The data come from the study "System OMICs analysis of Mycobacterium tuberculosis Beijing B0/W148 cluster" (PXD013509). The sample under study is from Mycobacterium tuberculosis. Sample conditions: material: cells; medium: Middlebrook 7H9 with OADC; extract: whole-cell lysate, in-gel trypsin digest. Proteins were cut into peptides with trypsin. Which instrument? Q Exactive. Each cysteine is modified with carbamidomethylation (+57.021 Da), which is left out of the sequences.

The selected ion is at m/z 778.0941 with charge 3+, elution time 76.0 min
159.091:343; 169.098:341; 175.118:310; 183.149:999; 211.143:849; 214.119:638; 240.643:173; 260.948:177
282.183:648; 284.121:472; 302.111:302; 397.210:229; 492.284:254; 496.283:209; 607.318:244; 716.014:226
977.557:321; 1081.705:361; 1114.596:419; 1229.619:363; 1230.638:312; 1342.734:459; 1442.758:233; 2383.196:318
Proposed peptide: VNPLAPADLVIDHSVIADLFGR (probable)
PTMs: none
Backbone bonds with an ion: 7 of 21
Taxon: Mycobacterium tuberculosis
Measured neutral mass: 2331.260 Da
Residues the ladder does not order: V1-N2, P3-I11, H13-S14, V15-A17, L19-G21
Peak annotations:
175.118 y1
214.119 b2
284.121 int. PAD
492.284 y4
607.318 y5
1114.596 y10
1229.619 y11
1442.758 b14